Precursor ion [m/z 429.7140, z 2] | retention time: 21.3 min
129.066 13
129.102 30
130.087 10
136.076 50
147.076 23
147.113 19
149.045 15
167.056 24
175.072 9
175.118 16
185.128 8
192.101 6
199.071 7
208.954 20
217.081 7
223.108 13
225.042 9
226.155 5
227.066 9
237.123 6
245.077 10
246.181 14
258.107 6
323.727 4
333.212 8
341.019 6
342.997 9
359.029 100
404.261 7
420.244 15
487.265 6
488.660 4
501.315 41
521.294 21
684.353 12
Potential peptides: {"SSYTSSVK": "99%"}
PTMs: none | Calculated mass: 857.4131 Da | Intensity explained: 37% | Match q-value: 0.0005 | Peptide ends: one end was not made by the enzyme | Stretches of unproven order: none
Peak labels:
ion	m/z
y1-H2O+	129.10
y1-NH3+	130.09
immonium Y	136.08
a2+	147.08
y1+	147.11
b2+	175.07
y2+	246.18
y3+	333.21
y4+	420.24
y5+	521.29
y6+	684.35

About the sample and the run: Recorded for this sample: material: conidial surface peptides (trypsin shaving); medium: potato dextrose agar. The peptides come from proteins digested with trypsin. The measurements were made on Q Exactive HF.